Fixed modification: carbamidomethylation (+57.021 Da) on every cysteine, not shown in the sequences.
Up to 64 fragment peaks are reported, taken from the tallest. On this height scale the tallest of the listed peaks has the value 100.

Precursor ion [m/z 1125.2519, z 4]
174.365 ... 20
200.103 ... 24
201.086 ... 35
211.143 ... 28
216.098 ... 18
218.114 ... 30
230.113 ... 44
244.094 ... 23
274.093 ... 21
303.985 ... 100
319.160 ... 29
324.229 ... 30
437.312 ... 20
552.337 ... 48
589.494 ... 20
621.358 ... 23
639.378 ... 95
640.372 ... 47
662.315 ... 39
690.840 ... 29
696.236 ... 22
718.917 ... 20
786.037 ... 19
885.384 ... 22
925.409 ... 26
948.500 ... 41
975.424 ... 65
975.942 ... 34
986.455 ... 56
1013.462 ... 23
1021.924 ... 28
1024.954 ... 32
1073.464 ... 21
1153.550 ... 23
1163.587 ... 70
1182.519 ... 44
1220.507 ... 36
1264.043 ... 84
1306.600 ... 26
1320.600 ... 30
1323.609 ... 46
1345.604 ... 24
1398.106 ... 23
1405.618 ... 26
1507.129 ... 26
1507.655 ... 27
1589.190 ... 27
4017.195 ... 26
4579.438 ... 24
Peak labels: {"218.114": "y(2)", "319.160": "y(3)", "975.424": "y(18)(2+)", "1024.954": "y(19)(2+)", "1182.519": "y(21)(2+)", "1264.043": "y(22)(2+)", "1320.600": "y(23)(2+)", "211.143": "b(2)", "324.229": "b(3)", "437.312": "b(4)", "552.337": "b(5)", "639.378": "b(6)", "948.500": "b(9)", "1163.587": "b(11)", "1323.609": "b(12)", "200.103": "y(2)-H2O", "201.086": "y(2)-NH3", "621.358": "b(6)-H2O", "1306.600": "b(12)-NH3", "216.098": "internal SQ", "230.113": "internal TQ", "244.094": "internal DQ"}
Best candidate: LPILDSPPDSQCYEDQIYWEVPGEHEHLAQGSEETETQA
Conf.: good, 85%
Other candidates: PLILDSPPDSQCYEDQIYWEVPGEHEHLAQGSEETETQA [speculative, 5%]
The peaks leave doubt about the order of one residue pair.
Modified residues: only the fixed ones | Molecular formula: C195H285N49O72S | Calculated monoisotopic mass: 4496.9867 Da | Error: -1.8 ppm | Explained intensity: 52% | Cleavages seen: 15 of 38 | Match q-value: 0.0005 | Protein match: Ammonium transporter Rh type B (RHBG, Q95M77) | Position in protein: 417-455 | Precursor neutral mass: 4496.978 Da | Order not fixed by the main ion series: L1-P2, P7-D9, S10-Q11, Y13-Q16, W19-E20, P22-E36, Q38-A39

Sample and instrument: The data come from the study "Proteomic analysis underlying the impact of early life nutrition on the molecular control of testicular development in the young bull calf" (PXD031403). Species of origin: Bos taurus. Experimental condition: material: testes parenchyma. Enzyme used for proteolysis: trypsin. Fragment spectra were generated by HCD and measured on Q Exactive.